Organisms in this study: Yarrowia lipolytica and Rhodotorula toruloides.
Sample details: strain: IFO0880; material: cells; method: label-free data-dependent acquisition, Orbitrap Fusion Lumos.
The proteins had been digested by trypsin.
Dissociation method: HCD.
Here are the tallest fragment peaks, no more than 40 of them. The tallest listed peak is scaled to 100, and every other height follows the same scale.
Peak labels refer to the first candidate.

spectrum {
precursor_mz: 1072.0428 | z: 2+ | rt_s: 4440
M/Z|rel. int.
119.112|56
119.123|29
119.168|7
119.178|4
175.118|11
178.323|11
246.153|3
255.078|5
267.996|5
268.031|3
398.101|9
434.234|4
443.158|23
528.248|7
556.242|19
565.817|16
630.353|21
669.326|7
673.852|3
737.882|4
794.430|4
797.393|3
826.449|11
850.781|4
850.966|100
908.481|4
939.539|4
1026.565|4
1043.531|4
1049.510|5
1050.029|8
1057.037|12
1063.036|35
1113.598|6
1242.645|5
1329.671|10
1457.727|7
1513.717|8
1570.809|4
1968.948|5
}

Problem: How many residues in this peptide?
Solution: The peptide has 19 residues.

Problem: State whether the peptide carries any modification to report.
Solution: Yes. Present: N-ethylmaleimide on C1.

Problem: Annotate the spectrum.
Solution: 175.118 y1; 246.153 y2; 434.234 y4; 630.353 y6; 565.817 y11(2+); 673.852 y13(2+); 737.882 y14(2+); 794.430 y15(2+); 850.966 y16(2+); 908.481 y17(2+); 443.158 b3; 556.242 b4; 669.326 b5; 797.393 b6; 1513.717 b13; 1968.948 b18; 826.449 y8-NH3; 939.539 y9-NH3; 1026.565 y10-NH3; 1113.598 y11-NH3; 1242.645 y12-NH3; 1329.671 y13-NH3; 1457.727 y14-NH3; 1570.809 y15-NH3; 528.248 a4; 1063.036 parent-H2O(2+)

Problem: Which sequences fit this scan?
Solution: C(+125.05)VDLLQSESSIGRPVSTAR
Certainty: 99%
Not ruled out: none close

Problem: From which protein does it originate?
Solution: ATP-dependent RNA helicase (FGENESH: predicted gene_10.327, A0A0K3CIY5, Rhodotorula toruloides), residues 263 to 281.